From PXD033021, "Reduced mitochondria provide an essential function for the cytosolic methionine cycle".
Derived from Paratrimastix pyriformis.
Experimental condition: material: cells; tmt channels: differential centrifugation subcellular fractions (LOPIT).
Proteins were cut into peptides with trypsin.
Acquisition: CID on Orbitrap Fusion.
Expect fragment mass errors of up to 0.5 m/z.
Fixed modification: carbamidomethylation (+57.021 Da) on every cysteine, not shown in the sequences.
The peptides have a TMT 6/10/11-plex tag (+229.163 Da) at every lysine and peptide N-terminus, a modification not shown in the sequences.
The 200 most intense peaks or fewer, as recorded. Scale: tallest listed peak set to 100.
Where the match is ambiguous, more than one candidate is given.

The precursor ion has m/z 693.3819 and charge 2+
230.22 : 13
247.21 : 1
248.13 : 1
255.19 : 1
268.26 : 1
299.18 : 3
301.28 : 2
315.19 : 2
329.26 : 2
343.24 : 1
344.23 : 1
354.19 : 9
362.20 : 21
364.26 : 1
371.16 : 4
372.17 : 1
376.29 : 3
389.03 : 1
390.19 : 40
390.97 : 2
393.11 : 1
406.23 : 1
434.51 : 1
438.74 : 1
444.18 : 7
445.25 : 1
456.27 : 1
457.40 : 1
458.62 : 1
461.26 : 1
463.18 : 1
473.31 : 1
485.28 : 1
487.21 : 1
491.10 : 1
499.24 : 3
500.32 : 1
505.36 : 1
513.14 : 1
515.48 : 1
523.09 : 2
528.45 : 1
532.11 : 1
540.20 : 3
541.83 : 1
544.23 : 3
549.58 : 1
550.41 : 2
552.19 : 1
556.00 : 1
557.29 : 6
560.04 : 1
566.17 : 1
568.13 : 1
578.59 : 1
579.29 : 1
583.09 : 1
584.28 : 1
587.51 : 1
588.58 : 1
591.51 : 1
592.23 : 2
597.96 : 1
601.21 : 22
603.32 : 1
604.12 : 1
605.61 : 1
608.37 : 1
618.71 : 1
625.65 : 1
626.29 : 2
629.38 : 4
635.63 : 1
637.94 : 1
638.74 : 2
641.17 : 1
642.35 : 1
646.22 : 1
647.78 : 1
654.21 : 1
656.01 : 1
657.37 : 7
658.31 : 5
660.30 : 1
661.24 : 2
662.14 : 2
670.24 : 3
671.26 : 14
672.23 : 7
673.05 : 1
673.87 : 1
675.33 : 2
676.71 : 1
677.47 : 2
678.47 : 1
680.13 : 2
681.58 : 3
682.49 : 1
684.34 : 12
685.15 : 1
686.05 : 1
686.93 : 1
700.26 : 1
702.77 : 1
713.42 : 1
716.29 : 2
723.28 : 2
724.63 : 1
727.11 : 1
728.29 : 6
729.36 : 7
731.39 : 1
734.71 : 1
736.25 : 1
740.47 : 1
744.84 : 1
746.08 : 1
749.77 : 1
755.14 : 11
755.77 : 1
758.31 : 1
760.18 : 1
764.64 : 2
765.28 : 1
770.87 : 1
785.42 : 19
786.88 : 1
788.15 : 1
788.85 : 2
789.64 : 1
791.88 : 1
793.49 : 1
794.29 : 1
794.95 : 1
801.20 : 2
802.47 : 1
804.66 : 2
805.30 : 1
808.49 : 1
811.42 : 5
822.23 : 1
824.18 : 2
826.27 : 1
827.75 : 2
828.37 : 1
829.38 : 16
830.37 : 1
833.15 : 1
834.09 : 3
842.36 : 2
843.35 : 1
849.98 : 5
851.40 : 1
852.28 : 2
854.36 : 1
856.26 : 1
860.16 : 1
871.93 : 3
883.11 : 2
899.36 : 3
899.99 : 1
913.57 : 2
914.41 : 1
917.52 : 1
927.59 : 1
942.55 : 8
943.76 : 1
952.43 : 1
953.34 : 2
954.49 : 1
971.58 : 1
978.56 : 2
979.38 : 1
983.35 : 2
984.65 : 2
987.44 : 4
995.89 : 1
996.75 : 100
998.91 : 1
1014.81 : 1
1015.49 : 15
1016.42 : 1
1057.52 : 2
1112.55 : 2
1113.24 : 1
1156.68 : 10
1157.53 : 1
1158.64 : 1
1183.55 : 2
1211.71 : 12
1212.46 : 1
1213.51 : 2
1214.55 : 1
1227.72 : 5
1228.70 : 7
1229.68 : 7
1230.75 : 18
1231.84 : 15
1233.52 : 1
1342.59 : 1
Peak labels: 371.16 y3, 557.29 y4, 729.36 y6, 899.36 y8, 996.75 y9, 390.19 b1, 544.23 b3, 657.37 b4, 728.29 b5, 829.38 b6, 1015.49 b7, 1112.55 b8, 1211.71 b9, 354.19 y3-NH3, 540.20 y4-NH3, 811.42 b6-H2O, 362.20 a1, 629.38 a4, 684.34 p-H2O 2+, 372.17 y3 isotope, 830.37 b6 isotope, 1016.42 b7 isotope
Leading candidate: CPGLATWPVR
Match confidence: 99%
Alternative assignments: none
Monoisotopic mass: 1384.7488 Da | Cleavages seen: 9 of 9 | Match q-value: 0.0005 | Protein match: S-adenosyl-L-methionine-dependent methyltransferases superfamily protein (PAPYR_4433, A0ABQ8UN05) | Species: Paratrimastix pyriformis